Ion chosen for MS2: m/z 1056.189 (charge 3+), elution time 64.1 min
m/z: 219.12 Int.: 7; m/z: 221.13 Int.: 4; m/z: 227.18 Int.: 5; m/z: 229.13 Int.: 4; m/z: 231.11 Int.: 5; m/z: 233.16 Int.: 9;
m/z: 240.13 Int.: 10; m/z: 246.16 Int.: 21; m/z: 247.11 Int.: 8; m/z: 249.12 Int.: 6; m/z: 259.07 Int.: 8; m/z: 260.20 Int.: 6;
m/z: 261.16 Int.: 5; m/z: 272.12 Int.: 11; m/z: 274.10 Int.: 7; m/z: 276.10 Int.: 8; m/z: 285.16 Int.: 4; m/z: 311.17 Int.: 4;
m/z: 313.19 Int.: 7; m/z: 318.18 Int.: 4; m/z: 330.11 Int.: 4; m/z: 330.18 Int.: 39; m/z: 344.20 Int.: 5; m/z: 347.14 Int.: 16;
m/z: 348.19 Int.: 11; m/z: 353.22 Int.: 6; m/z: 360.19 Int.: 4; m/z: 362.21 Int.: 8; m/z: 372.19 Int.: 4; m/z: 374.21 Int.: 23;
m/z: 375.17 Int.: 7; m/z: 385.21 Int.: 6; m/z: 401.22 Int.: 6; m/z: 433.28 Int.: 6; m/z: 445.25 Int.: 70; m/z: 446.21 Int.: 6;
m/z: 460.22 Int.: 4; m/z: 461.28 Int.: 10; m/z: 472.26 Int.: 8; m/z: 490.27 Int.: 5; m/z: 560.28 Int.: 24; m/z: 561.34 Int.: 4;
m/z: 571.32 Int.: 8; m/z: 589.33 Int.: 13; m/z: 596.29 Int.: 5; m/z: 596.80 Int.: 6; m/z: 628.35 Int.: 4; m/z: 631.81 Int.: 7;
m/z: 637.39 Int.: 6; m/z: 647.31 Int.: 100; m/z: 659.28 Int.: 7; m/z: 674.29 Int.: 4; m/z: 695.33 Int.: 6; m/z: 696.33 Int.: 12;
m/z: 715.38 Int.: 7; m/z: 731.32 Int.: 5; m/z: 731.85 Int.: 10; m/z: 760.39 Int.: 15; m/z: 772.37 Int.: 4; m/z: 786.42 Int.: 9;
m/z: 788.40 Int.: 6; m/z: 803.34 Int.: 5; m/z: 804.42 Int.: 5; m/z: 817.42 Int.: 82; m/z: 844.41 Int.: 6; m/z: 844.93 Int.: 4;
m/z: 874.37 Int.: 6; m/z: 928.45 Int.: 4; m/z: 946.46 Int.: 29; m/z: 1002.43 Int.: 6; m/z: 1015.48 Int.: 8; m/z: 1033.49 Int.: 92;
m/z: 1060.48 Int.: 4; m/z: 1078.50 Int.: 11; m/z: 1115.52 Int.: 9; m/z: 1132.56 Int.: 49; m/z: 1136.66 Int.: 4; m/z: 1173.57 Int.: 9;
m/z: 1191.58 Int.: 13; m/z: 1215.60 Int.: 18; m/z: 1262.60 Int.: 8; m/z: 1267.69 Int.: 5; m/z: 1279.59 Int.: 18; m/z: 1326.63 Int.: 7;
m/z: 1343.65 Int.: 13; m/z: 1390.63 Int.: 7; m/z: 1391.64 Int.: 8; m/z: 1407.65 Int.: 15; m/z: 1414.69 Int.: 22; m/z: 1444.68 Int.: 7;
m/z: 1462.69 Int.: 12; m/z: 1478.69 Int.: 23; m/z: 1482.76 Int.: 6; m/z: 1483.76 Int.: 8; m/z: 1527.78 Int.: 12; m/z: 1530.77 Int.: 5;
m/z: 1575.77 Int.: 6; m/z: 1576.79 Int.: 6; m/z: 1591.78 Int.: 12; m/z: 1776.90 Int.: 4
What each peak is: 246.16: y2 +AR, 374.21: y3 +Q, 445.25: y4 +A, 560.28: y5 +D, 647.31: y6 +S, 760.39: y7 +I, 817.42: y8 +G, 946.46: y9 +E, 1033.49: y10 +S, 1132.56: y11 +V, 1279.59: y12 +M(ox), 1407.65: y13 +Q, 1478.69: y14 +A, 1591.78: y15 +I, 348.19: b3 +VTF, 461.28: b4 +L, 589.33: b6 +GA, 804.42: b9 +GSA, 1078.50: b12 +GC(cam)G, 1191.58: b13 +I, 1462.69: b16 +AEA, 1575.77: b17 +I, 229.13: y2-NH3, 372.19: y7-NH3++, 928.45: y9-H2O, 1015.48: y10-H2O, 1115.52: y11-NH3, 1215.60: y12-CH4SO, 1343.65: y13-CH4SO, 1390.63: y13-NH3, 695.33: y13-H2O++, 1414.69: y14-CH4SO, 1527.78: y15-CH4SO, 844.41: y16-NH3++, 330.18: b3-H2O, 571.32: b6-H2O, 628.35: b7-H2O, 715.38: b8-H2O, 786.42: b9-H2O, 1060.48: b12-H2O, 1173.57: b13-H2O, 1444.68: b16-H2O, 433.28: a4, 561.34: a6, 219.12: internal M(ox)V-CO, 221.13: internal TF-CO, 227.18: internal II, 231.11: internal TF-H2O, 233.16: internal FL-CO, 247.11: internal M(ox)V, 249.12: internal TF, 261.16: internal FL, 272.12: internal AEA, 274.10: internal SEG, 276.10: internal QM(ox), 313.19: internal IAQ, 318.18: internal FLG, 344.20: internal TFL-H2O, 347.14: internal AQM(ox), 362.21: internal TFL, 375.17: internal QM(ox)V, 385.21: internal IAEA, 446.21: internal AQM(ox)V, 460.22: internal IAQM(ox), 1391.64: y13-NH3 M+1
Plausible peptides:
1. VTFLGAGSAGC(cam)GIAEAIIAQM(ox)VSEGISDAQAR, 99%
Elemental formula: C133H220N38O47S2
Monoisotopic mass: 3165.5434 Da
Matched intensity: 83%
Bond coverage: 21 of 31
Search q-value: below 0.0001
Neutral mass: 3165.545 Da

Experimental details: The material is from Aliivibrio salmonicida LFI1238. Sample conditions: strain: LFI1238; medium: minimal medium with 1% beta-chitin as sole carbon source; time: mid-exponential phase. Protease used: trypsin. Spectra were acquired by HCD fragmentation; the instrument was Q Exactive.